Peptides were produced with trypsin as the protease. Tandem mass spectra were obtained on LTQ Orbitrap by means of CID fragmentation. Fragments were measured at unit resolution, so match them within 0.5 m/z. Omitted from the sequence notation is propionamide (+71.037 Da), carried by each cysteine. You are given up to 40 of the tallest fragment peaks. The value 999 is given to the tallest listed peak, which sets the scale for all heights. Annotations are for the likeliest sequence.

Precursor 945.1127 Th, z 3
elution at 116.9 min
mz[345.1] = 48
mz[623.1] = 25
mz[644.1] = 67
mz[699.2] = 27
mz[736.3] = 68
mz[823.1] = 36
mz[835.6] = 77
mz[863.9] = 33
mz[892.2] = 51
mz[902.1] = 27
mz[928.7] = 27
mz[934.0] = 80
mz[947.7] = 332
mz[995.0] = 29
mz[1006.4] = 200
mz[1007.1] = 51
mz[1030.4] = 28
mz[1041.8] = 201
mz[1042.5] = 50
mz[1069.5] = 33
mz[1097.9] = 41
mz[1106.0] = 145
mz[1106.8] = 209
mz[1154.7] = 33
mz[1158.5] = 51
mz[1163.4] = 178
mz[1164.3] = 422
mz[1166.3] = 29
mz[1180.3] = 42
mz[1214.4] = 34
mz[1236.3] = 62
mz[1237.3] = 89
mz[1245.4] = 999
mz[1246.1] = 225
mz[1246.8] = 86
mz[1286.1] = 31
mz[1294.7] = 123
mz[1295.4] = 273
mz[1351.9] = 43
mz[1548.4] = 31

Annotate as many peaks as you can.
y21^2 1245.4 | b10 1164.3 | y18^2 1041.8 | y17^2 1006.4 | y20^2 1163.4 | y19^2 1106.0 | y22^2 1294.7 | y14^2 835.6 | y12^2 736.3 | y15^2 892.2 | y9 1158.5 | b3 345.1 | y23^2 1351.9 | b7 823.1 | y5 699.2 | b5 623.1

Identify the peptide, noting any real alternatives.
MNVYDEANNLAQALKESNEYQNFK
Probability correct: 0.99